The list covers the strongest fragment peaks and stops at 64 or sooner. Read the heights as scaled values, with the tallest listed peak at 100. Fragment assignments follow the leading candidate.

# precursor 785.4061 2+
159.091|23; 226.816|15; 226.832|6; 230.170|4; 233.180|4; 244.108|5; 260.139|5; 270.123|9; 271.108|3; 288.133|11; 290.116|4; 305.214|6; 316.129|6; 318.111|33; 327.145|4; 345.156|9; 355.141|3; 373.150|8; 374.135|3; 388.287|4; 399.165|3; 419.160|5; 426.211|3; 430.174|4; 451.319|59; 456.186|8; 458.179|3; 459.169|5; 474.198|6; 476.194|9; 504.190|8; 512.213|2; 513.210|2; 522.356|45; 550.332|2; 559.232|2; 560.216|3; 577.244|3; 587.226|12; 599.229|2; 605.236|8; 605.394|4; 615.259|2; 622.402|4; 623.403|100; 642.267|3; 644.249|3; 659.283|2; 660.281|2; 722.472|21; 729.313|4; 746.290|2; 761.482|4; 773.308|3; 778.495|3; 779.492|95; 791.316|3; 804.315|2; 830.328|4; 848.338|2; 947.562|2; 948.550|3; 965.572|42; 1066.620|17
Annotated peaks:
451.319  y1 +K(+304.21)
522.356  y2 +A
623.403  y3 +T
722.472  y4 +V
779.492  y5 +G
965.572  y6 +W
1066.620  y7 +T
318.111  b3 +MGE
504.190  b4 +W
605.236  b5 +T
791.316  b6 +W
848.338  b7 +G
605.394  y3-H2O
761.482  y5-H2O
947.562  y6-H2O
948.550  y6-NH3
587.226  b5-H2O
773.308  b6-H2O
830.328  b7-H2O
290.116  a3
476.194  a4
577.244  a5
244.108  int WG
260.139  int WT-CO
270.123  int WT-H2O
288.133  int WT
316.129  int EW
327.145  int TWG-H2O
345.156  int TWG
355.141  int GEW-H2O
373.150  int GEW
474.198  int GEWT
159.091  W immonium
305.214  whole tag
First choice: MGEWTWGVTAK(+304.21) 99%
Chemical formula: C66[13C]7H109N15[15N]2O19S
Monoisotopic mass: 1568.7982 Da
Error: -0.3 ppm
Matched intensity: 84%
Bonds covered: 8 of 10
Source protein: Major outer membrane protein (Bd0427, Q6MQN4)

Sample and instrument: The enzyme used for digestion was trypsin. Acquired on Orbitrap Fusion Lumos.